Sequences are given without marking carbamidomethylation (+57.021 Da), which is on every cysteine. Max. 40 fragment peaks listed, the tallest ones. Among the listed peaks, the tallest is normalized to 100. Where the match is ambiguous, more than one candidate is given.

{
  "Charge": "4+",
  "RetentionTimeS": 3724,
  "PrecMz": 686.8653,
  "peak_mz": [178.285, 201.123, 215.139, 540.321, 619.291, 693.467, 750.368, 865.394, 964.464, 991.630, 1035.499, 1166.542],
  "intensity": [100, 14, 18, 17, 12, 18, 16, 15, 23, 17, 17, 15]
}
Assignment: KLPLAVAVAAGVMSAQAMAVDFHGYAR
Conf.: 0.90
PTMs: none; Formula: C123H198N34O33S2; Error: +0.7 ppm; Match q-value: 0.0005; Protein match: Maltoporin (lamB, Q8X5W7); Position in protein: 7-33; Organism: Escherichia coli
Fragment assignments: 964.464: y8 | 693.467: b7 | 1035.499: y9 | 991.630: b11 | 750.368: y6 | 1166.542: y10 | 865.394: y7 | 619.291: y11++

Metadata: Sample origin: Escherichia coli. Experimental condition: run type: fraction series; strain: K12; material: affinity pull-down eluate from cell lysate; genotype: SPA-tagged yacL; treatment: anti-FLAG pull-down, bait YacL; extract: sulfo-SDA crosslinked tryptic peptides, peptide size exclusion fraction; fraction: SEC fraction 06. Protease used: trypsin. The mass spectrometer used for acquisition was Orbitrap Fusion Lumos.